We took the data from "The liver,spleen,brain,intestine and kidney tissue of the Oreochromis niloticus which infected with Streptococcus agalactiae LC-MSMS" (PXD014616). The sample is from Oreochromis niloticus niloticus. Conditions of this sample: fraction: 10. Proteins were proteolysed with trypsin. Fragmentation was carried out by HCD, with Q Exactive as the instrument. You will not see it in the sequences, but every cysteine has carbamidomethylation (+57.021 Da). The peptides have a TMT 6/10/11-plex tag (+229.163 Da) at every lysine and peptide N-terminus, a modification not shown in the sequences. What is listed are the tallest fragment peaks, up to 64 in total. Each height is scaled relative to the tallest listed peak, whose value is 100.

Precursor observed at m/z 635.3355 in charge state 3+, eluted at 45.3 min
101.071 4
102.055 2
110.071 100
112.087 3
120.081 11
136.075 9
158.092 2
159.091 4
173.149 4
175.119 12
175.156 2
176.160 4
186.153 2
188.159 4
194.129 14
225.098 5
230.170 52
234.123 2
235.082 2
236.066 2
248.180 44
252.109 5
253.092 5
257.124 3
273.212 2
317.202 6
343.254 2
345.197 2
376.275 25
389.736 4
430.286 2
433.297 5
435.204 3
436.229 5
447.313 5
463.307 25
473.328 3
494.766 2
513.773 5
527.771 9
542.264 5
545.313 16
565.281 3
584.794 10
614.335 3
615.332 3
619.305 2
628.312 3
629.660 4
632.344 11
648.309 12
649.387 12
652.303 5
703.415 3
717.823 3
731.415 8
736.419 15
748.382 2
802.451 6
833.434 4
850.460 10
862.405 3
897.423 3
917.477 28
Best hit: SIDSVADHNSWSK
Estimated confidence: 0.99
Not ruled out: none in contention
Precursor mass error: +0.3 ppm
Explained intensity: 65%
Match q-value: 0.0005
From protein: Peroxiredoxin-6 (prdx6, A0A669EA08)
Taxon: Oreochromis niloticus
Precursor neutral mass: 1902.985 Da
Cleavage: one end was not made by the enzyme
Peak assignments: imm H at 110.071, imm W at 159.091, internal-DH-CO at 225.098, intact tag at 230.170, internal-HN at 252.109, internal-DH at 253.092, b1 at 317.202, y1 at 376.275, b2 at 430.286, y2 at 463.307, b8++ at 527.771, b3 at 545.313, b9++ at 584.794, b4-H2O at 614.335, b10-H2O++ at 619.305, b10++ at 628.312, p-NH3+++ at 629.660, b4 at 632.344, y3 at 649.387, a5 at 703.415, b5 at 731.415, y4 at 736.419, b6 at 802.451, y5-NH3 at 833.434, y5 at 850.460, b7 at 917.477